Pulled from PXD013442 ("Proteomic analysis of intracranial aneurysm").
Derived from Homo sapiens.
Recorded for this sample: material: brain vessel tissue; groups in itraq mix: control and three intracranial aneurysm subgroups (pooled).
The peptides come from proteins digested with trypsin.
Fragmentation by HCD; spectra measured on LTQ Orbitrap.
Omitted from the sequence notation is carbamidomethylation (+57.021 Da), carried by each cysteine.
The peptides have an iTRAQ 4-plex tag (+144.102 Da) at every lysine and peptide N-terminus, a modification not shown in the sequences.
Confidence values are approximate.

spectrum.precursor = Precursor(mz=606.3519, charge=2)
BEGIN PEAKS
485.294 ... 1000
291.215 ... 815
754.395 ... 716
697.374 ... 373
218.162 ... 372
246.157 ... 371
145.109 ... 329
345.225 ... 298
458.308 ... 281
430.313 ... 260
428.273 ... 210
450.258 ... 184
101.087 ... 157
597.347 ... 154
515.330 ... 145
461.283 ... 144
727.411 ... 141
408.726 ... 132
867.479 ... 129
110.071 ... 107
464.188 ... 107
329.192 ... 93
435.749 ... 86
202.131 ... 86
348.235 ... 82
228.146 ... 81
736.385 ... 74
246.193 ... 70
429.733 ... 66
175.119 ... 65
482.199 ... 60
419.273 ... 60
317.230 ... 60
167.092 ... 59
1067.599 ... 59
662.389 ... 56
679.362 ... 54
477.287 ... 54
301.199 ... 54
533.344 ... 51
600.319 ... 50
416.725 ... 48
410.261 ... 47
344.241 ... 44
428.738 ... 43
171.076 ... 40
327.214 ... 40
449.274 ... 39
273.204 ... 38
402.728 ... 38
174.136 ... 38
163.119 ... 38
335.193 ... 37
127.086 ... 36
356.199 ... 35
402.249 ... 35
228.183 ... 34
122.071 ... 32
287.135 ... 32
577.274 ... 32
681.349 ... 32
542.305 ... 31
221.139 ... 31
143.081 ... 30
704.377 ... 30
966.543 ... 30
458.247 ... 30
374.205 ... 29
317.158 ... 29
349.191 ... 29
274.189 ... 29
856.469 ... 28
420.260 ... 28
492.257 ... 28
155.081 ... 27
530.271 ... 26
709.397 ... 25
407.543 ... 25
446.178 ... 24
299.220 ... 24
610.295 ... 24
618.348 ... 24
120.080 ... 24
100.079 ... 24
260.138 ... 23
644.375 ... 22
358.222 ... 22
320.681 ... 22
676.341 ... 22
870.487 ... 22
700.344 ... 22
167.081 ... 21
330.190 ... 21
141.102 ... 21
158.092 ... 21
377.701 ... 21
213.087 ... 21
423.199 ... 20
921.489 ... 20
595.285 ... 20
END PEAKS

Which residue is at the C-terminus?
Lysine [K].

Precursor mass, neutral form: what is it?
1210.689 Da, from (m/z − 1.00728) × 2.

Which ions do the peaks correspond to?
* 110.07 = immonium H
* 127.09 = int(GP-CO)
* 145.11 = tag ion
* 155.08 = int(GP)
* 213.09 = int(PD)
* 218.16 = a1+
* 246.16 = b1+
* 273.20 = y1-H2O+
* 274.19 = y1-NH3+
* 291.22 = y1+
* 317.23 = a2+
* 327.21 = b2-H2O+
* 345.23 = b2+
* 349.19 = y5++
* 377.70 = y6++
* 410.26 = y2-H2O+
* 428.27 = y2+
* 430.31 = a3+
* 458.31 = b3+
* 485.29 = y3+
* 515.33 = b4+
* 597.35 = parent-H2O++
* 600.32 = y4+
* 679.36 = y5-H2O+
* 697.37 = y5+
* 709.40 = b6-H2O+
* 727.41 = b6+
* 736.39 = y6-H2O+
* 754.40 = y6+
* 867.48 = y7+
* 921.49 = b8+
* 966.54 = y8+

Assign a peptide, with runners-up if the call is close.
* TVIGPDGHK (99%)

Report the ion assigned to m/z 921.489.
The ion b8+ accounts for m/z 921.489: the first 8 residues (TVIGPDGH), charge 1+.

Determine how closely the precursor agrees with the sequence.
m/z (calc) = 606.3530; error = -1.7 ppm.